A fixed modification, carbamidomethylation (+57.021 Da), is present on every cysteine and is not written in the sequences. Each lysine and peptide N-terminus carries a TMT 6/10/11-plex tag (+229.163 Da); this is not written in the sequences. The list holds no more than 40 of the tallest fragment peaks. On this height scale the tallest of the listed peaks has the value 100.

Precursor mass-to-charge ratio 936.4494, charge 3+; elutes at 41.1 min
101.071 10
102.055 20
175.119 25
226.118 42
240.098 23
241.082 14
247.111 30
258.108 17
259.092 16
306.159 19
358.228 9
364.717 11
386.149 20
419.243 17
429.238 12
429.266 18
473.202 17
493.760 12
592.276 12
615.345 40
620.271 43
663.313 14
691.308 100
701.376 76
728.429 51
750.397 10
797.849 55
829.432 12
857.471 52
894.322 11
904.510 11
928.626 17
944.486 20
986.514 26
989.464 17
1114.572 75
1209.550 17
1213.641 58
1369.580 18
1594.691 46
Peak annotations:
immonium Q 101.071
immonium E 102.055
y1 175.119
internal PQ 226.118
internal EQ-H2O 240.098
internal EE-H2O 241.082
internal EQ 258.108
internal EE 259.092
y2 306.159
b1 358.228
internal PQC 386.149
y3 419.243
b2 429.266
b3 615.345
y6 701.376
b4 728.429
y13++ 797.849
y7 829.432
b5 857.471
b6 986.514
y8 989.464
b7 1114.572
y10 1209.550
b8 1213.641
y11 1369.580
y13 1594.691
Candidate: QAWLEEQVPQCGYCQPGQIMR
Probability correct: 0.99
Alternative assignments: none found
PTMs: only the fixed ones
Formula: C118[13C]4H188N33[15N]O36S3
Calculated mass: 2806.3192 Da

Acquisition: The sample material stems from Oceanidesulfovibrio marinus. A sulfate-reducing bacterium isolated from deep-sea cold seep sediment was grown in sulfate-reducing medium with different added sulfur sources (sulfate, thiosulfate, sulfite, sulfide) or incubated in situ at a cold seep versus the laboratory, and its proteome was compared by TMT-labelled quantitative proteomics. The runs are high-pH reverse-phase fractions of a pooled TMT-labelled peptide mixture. Conditions of this sample: run type: fraction series; strain: CS1; material: cells. The protein sample was treated with trypsin for digestion. Measured on Q Exactive Plus (HCD).